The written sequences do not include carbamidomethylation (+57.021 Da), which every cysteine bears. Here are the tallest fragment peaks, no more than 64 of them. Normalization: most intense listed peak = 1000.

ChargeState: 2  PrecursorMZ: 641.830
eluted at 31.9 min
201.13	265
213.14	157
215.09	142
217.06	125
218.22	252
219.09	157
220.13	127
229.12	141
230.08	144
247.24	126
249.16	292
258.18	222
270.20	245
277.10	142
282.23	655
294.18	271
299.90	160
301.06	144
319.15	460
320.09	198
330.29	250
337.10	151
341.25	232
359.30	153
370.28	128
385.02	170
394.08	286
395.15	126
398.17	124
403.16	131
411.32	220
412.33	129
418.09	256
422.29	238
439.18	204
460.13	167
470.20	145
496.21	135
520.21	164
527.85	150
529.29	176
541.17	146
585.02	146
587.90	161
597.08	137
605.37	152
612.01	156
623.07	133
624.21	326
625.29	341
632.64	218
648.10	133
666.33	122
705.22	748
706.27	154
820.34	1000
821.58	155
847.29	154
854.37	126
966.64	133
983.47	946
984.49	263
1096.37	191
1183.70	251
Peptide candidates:
#1 VSLYDGTEVTAK 99%
Calculated mass: 1281.6452 Da | Share of listed intensity explained: 40% | Backbone bonds with an ion: 8 of 11 | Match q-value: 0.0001 | Source protein: Serine protease Do-like HtrA (htrA, O34358) | Location: 189-200 | Observed mass: 1281.645 Da | Order not shown by the fragments: G6-E8, A11-K12
Ions assigned: y2 = 218.22, b3-H2O = 282.23, y3 = 319.15, y4 = 418.09, y5-H2O = 529.29, precursor-H2O++ = 632.64, y7 = 705.22, y7 isotope = 706.27, y8 = 820.34, b8-H2O = 847.29, y9 = 983.47, y9 isotope = 984.49, y10 = 1096.37, y11 = 1183.70

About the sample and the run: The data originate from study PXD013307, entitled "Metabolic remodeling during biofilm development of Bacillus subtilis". Material from Bacillus subtilis subsp. subtilis NCIB 3610 = ATCC 6051 = DSM 10 was analysed. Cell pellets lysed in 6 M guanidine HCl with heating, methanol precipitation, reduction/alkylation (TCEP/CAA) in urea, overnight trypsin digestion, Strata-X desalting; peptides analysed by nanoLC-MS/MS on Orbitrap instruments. Sample conditions: strain: NCIB 3610; material: pellicle biofilm cells; time: 32 h. Enzyme used for proteolysis: trypsin. Ions fragmented via HCD. Expect fragment mass errors of up to 0.5 m/z.